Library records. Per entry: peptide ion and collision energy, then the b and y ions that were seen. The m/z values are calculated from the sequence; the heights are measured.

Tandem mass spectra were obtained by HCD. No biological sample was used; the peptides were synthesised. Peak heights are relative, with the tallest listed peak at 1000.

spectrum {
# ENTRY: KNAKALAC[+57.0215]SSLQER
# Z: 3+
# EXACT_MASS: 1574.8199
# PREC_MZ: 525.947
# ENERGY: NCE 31
- 175.119 = 120 "y(1)"
- 257.161 = 20 "b(5)^2+"
- 273.156 = 30 "y(4)^2+"
- 304.162 = 100 "y(2)"
- 313.703 = 80 "b(6)^2+"
- 316.672 = 20 "y(5)^2+"
- 349.221 = 140 "b(7)^2+"
- 360.188 = 20 "y(6)^2+"
- 429.237 = 80 "b(8)^2+"
- 432.220 = 370 "y(3)"
- 440.203 = 170 "y(7)^2+"
- 442.277 = 50 "b(4)"
- 472.753 = 10 "b(9)^2+"
- 475.722 = 10 "y(8)^2+"
- 513.314 = 170 "b(5)"
- 545.304 = 370 "y(4)"
- 626.398 = 350 "b(6)"
- 632.336 = 600 "y(5)"
- 667.348 = 10 "y(12)^2+"
- 697.436 = 520 "b(7)"
- 701.361 = 70 "b(13)^2+"
- 719.368 = 1000 "y(6)"
- 857.466 = 70 "b(8)"
- 879.399 = 440 "y(7)"
- 944.498 = 20 "b(9)"
- 950.436 = 140 "y(8)"
- 1031.530 = 20 "b(10)"
- 1063.520 = 10 "y(9)"
}

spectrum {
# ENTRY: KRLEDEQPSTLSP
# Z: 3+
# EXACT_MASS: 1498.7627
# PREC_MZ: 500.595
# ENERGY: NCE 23
- 116.071 = 960 "y(1)"
- 203.103 = 370 "y(2)"
- 450.233 = 50 "b(7)^2+"
- 498.759 = 10 "b(8)^2+"
- 542.275 = 40 "b(9)^2+"
- 592.799 = 220 "b(10)^2+"
- 601.319 = 10 "y(6)"
- 642.357 = 20 "b(5)"
- 649.341 = 610 "b(11)^2+"
- 692.857 = 1000 "b(12)^2+"
- 899.458 = 50 "b(7)"
}

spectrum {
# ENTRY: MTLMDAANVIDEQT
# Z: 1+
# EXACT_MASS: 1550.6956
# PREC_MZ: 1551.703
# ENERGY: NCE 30
- 346.180 = 260 "b(3)"
- 592.247 = 260 "b(5)"
- 605.278 = 170 "y(5)"
- 663.284 = 290 "b(6)"
- 734.321 = 450 "b(7)"
- 848.364 = 560 "b(8)"
- 947.432 = 1000 "b(9)"
}

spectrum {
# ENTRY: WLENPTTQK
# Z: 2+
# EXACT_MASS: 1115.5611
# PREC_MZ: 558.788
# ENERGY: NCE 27
- 147.113 = 60 "y(1)"
- 275.171 = 50 "y(2)"
- 287.663 = 10 "y(5)^2+"
- 300.171 = 380 "b(2)"
- 376.219 = 90 "y(3)"
- 429.213 = 100 "b(3)"
- 465.748 = 10 "y(8)^2+"
- 477.267 = 30 "y(4)"
- 543.256 = 50 "b(4)"
- 574.320 = 450 "y(5)"
- 688.362 = 340 "y(6)"
- 817.405 = 1000 "y(7)"
- 930.489 = 300 "y(8)"
}

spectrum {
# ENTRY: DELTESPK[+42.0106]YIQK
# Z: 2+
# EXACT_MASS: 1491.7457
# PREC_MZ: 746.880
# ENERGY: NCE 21
- 147.113 = 220 "y(1)"
- 245.077 = 730 "b(2)"
- 275.171 = 370 "y(2)"
- 358.161 = 460 "b(3)"
- 388.255 = 350 "y(3)"
- 459.209 = 380 "b(4)"
- 551.319 = 220 "y(4)"
- 568.303 = 130 "y(9)^2+"
- 588.251 = 210 "b(5)"
- 624.845 = 270 "y(10)^2+"
- 675.283 = 200 "b(6)"
- 818.477 = 940 "y(6)"
- 905.509 = 1000 "y(7)"
- 942.441 = 90 "b(8)"
- 1034.552 = 540 "y(8)"
- 1105.505 = 140 "b(9)"
- 1135.599 = 610 "y(9)"
- 1218.589 = 170 "b(10)"
- 1346.647 = 40 "b(11)"
}

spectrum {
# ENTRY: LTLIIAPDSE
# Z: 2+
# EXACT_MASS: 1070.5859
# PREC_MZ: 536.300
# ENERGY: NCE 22
- 148.060 = 170 "y(1)"
- 215.139 = 60 "b(2)"
- 235.092 = 170 "y(2)"
- 328.223 = 110 "b(3)"
- 350.119 = 20 "y(3)"
- 441.307 = 470 "b(4)"
- 447.172 = 690 "y(4)"
- 518.209 = 1000 "y(5)"
- 554.391 = 340 "b(5)"
- 625.428 = 200 "b(6)"
- 631.293 = 100 "y(6)"
- 744.377 = 20 "y(7)"
- 837.508 = 20 "b(8)"
- 857.461 = 30 "y(8)"
- 924.540 = 50 "b(9)"
}

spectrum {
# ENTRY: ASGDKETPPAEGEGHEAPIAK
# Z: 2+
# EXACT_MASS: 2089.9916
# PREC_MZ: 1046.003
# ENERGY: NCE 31
- 218.150 = 90 "y(2)"
- 331.125 = 150 "b(4)"
- 428.287 = 460 "y(4)"
- 459.220 = 120 "b(5)"
- 499.324 = 210 "y(5)"
- 588.262 = 360 "b(6)"
- 689.310 = 750 "b(7)"
- 701.852 = 120 "y(14)^2+"
- 765.425 = 40 "y(7)"
- 796.845 = 70 "b(16)^2+"
- 822.447 = 130 "y(8)"
- 832.363 = 130 "b(17)^2+"
- 880.944 = 110 "y(17)^2+"
- 937.432 = 80 "b(19)^2+"
- 954.453 = 50 "b(10)"
- 966.969 = 70 "y(19)^2+"
- 972.950 = 80 "b(20)^2+"
- 1008.511 = 130 "y(10)"
- 1137.553 = 90 "y(11)"
- 1208.591 = 100 "y(12)"
- 1305.643 = 200 "y(13)"
- 1402.696 = 1000 "y(14)"
- 1503.744 = 200 "y(15)"
- 1592.682 = 50 "b(16)"
- 1632.786 = 50 "y(16)"
- 1663.719 = 130 "b(17)"
}

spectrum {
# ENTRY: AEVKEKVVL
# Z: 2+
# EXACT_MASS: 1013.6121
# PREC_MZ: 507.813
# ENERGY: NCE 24
- 132.102 = 80 "y(1)"
- 201.087 = 440 "b(2)"
- 231.170 = 320 "y(2)"
- 300.155 = 100 "b(3)"
- 330.239 = 30 "y(3)"
- 392.732 = 80 "b(7)^2+"
- 407.773 = 680 "y(7)^2+"
- 442.266 = 1000 "b(8)^2+"
- 458.334 = 40 "y(4)"
- 472.295 = 50 "y(8)^2+"
- 557.293 = 30 "b(5)"
- 587.376 = 110 "y(5)"
- 685.388 = 100 "b(6)"
- 715.471 = 180 "y(6)"
- 784.456 = 360 "b(7)"
- 814.540 = 180 "y(7)"
- 883.525 = 90 "b(8)"
}

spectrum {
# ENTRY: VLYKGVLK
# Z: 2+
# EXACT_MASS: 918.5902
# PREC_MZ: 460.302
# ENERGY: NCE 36
- 147.113 = 550 "y(1)"
- 213.160 = 330 "b(2)"
- 260.197 = 310 "y(2)"
- 354.226 = 110 "y(6)^2+"
- 359.265 = 90 "y(3)"
- 410.768 = 130 "y(7)^2+"
- 416.287 = 600 "y(4)"
- 544.382 = 420 "y(5)"
- 561.340 = 420 "b(5)"
- 660.408 = 100 "b(6)"
- 707.445 = 1000 "y(6)"
- 820.529 = 310 "y(7)"
}

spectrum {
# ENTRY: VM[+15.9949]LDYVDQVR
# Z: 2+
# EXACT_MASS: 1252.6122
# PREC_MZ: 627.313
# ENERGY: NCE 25
- 175.119 = 60 "y(1)"
- 247.111 = 760 "b(2)"
- 274.187 = 30 "y(2)"
- 360.195 = 130 "b(3)"
- 402.246 = 70 "y(3)"
- 475.222 = 130 "b(4)"
- 504.261 = 20 "y(8)^2+"
- 517.273 = 190 "y(4)"
- 577.779 = 280 "y(9)^2+"
- 616.341 = 220 "y(5)"
- 638.285 = 60 "b(5)"
- 737.354 = 40 "b(6)"
- 779.405 = 270 "y(6)"
- 852.381 = 10 "b(7)"
- 894.432 = 440 "y(7)"
- 980.439 = 10 "b(8)"
- 1007.516 = 1000 "y(8)"
- 1154.551 = 30 "y(9)"
}

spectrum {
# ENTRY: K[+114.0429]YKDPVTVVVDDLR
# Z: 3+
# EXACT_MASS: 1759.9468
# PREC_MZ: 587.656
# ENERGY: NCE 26
- 136.074 = 20 "imm. Y"
- 175.119 = 20 "y(1)"
- 288.203 = 250 "y(2)"
- 309.166 = 30 "y(5)^2+"
- 358.701 = 120 "y(6)^2+"
- 373.695 = 140 "b(5)^2+"
- 403.230 = 60 "y(3)"
- 406.208 = 50 "b(2)"
- 408.235 = 50 "y(7)^2+"
- 423.229 = 160 "b(6)^2+"
- 458.759 = 70 "y(8)^2+"
- 473.753 = 350 "b(7)^2+"
- 518.257 = 410 "y(4)"
- 523.287 = 460 "b(8)^2+"
- 534.303 = 20 "b(3)"
- 556.819 = 10 "y(10)^2+"
- 572.822 = 240 "b(9)^2+"
- 617.325 = 990 "y(5)"
- 622.356 = 40 "b(10)^2+"
- 649.330 = 100 "b(4)"
- 678.380 = 10 "y(12)^2+"
- 716.394 = 1000 "y(6)"
- 746.383 = 110 "b(5)"
- 815.462 = 330 "y(7)"
- 845.452 = 390 "b(6)"
- 916.510 = 520 "y(8)"
- 946.499 = 230 "b(7)"
- 1045.568 = 210 "b(8)"
- 1144.636 = 20 "b(9)"
}

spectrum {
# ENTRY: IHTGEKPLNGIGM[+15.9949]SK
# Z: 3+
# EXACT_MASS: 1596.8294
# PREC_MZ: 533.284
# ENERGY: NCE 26
- 147.113 = 16 "y(1)"
- 251.150 = 807 "b(2)"
- 352.198 = 97 "b(3)"
- 382.208 = 32 "b(7)^2+"
- 438.202 = 65 "y(4)"
- 438.751 = 97 "b(8)^2+"
- 466.747 = 48 "y(9)^2+"
- 530.795 = 48 "y(10)^2+"
- 538.262 = 32 "b(5)"
- 551.286 = 32 "y(5)"
- 608.307 = 290 "y(6)"
- 623.827 = 145 "y(12)^2+"
- 666.357 = 97 "b(6)"
- 674.350 = 1000 "y(13)^2+"
- 722.350 = 81 "y(7)"
- 742.880 = 32 "y(14)^2+"
- 932.487 = 97 "y(9)"
}